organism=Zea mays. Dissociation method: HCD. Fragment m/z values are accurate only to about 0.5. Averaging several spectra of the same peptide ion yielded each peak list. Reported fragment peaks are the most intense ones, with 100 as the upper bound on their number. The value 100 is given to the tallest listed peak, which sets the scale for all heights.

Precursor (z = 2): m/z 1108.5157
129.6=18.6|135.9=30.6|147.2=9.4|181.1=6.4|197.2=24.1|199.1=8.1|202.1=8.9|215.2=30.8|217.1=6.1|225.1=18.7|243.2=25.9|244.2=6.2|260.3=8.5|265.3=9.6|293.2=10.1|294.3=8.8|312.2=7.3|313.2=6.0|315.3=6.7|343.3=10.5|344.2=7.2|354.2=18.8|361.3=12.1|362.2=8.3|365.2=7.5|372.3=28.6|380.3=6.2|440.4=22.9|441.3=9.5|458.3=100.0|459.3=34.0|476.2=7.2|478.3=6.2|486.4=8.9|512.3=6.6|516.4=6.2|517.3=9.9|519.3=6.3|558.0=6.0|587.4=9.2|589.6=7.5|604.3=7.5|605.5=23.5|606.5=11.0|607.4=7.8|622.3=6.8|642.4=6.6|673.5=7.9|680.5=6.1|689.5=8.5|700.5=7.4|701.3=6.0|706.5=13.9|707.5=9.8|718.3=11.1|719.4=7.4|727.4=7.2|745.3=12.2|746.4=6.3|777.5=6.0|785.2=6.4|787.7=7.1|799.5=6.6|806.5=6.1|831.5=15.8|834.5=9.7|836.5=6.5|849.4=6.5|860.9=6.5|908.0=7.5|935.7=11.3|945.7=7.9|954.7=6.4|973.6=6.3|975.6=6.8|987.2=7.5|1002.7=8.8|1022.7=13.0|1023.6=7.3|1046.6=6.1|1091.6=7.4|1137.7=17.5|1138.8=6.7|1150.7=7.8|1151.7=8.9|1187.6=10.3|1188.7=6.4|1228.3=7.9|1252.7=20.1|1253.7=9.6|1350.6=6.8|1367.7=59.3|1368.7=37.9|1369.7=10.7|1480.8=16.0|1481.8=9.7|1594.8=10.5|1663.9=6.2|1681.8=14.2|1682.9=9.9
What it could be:
* EIEYSNIDDDSTQTFPTIK, 99%
Modified residues: none
Molecular formula: C96H146N22O38
Share of listed intensity explained: 58%
Backbone bonds with an ion: 17 of 18
Order not shown by the fragments: E1-I2
What each peak is: 147.2 = y1; 215.2 = a2; 243.2 = b2; 260.3 = y2; 343.3 = y3-H2O; 354.2 = b3-H2O; 361.3 = y3; 372.3 = b3; 440.4 = y4-H2O; 441.3 = y4-H2O isotope; 458.3 = y4; 459.3 = y4 isotope; 517.3 = b4-H2O; 587.4 = y5-H2O; 604.3 = b5-H2O; 605.5 = y5; 606.5 = y5 isotope; 622.3 = b5; 689.5 = y6-NH3; 706.5 = y6; 718.3 = b6-H2O; 831.5 = b7-H2O; 834.5 = y7; 849.4 = b7; 935.7 = y8; 1022.7 = y9; 1023.6 = y9 isotope; 1137.7 = y10; 1138.8 = y10 isotope; 1252.7 = y11; 1253.7 = y11 isotope; 1350.6 = y12-NH3; 1367.7 = y12; 1368.7 = y12 isotope; 1480.8 = y13; 1481.8 = y13 isotope; 1594.8 = y14 or b14-NH3; 1663.9 = y15-H2O; 1681.8 = y15; 1682.9 = y15 isotope